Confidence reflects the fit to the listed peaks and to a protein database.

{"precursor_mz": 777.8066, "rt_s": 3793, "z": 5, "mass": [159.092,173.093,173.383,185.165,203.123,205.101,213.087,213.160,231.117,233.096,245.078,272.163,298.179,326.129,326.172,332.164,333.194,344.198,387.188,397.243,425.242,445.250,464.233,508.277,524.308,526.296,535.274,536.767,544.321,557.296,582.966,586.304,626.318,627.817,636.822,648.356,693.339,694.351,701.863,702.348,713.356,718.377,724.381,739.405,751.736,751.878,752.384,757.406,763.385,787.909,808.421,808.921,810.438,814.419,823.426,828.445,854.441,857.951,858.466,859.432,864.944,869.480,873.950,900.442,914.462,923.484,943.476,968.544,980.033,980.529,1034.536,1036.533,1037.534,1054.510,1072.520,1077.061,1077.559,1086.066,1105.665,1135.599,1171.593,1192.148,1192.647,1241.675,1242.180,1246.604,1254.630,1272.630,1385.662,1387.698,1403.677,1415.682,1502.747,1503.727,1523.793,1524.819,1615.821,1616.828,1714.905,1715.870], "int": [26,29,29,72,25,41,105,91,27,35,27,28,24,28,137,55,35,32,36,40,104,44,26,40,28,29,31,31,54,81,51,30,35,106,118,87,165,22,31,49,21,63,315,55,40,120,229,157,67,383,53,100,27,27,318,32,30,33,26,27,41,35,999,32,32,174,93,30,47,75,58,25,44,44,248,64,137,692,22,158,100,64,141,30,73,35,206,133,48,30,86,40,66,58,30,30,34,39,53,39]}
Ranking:
  TGIN[+0.9840]GLSIADEVTMVIVPDLVTAATRPDGTIDLAMWK | 98%
Modifications: deamidation on N4
Chemical formula: C171H282N42O56S2
Monoisotopic mass: 3883.9951 Da
Bond coverage: 28 of 36
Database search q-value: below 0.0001
From protein: Phage tail sheath protein (FEAC_28460, A0A0D8FR14)
Organism: Ferrimicrobium acidiphilum
Stretches of unproven order: T1-I3, G5-L6, S7-I8, P27-D28, G29-I31, W36-K37
What each peak is: 873.950 y16²⁺, 1086.066 y20²⁺, 787.909 y14²⁺, 823.426 y15²⁺, 724.381 y20³⁺, 1072.520 b11, 752.384 y13²⁺, 1254.630 b13-H2O, 923.484 y17²⁺, 1135.599 y21²⁺, 757.406 b8, 1192.647 y22²⁺ 13C, 326.172 PDL internal, 1077.559 y20-NH3²⁺, 1272.630 b13, 213.087 PD internal, 425.242 IVPD internal, 1171.593 b12, 943.476 b10, 213.160 VI internal, 648.356 y5, 1403.677 b14, 557.296 b6, 980.529 y18²⁺ 13C, 1242.180 y23²⁺ 13C, 185.165 VI-CO internal, 763.385 y6, 1502.747 b15, 1077.061 y20-H2O²⁺, 1192.148 y22²⁺, 1034.536 y9, 332.164 VTM internal, 739.405 b8-H2O, 1714.905 b17, 582.966 y16³⁺, 1385.662 b14-H2O, 980.033 y18²⁺, 445.250 TMVI internal, 1037.534 y19²⁺, 1054.510 b11-H2O, 205.101 TM-CO internal, 864.944 y16-H2O²⁺, 1616.828 b16 13C, 387.188 b4, 333.194 y2, 233.096 TM internal, 626.318 b7-H2O, 1246.604 y11, 1615.821 b16, 828.445 b9, 535.274 y4, 701.863 y12²⁺, 1241.675 y23²⁺, 173.093 TA internal, 272.163 b3, 245.078 DE internal, 231.117 MV internal, 810.438 b9-H2O, 859.432 y7-NH3, 814.419 y15-H2O²⁺, 858.466 y7-H2O, 159.092 imm W, 464.233 y3, 203.123 MV-CO internal

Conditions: Species sampled: Ferrimicrobium acidiphilum DSM 19497. Conditions of this sample: strain: DSM 19497; material: cells. Enzyme: trypsin. MS/MS on Orbitrap Fusion, fragmentation by HCD.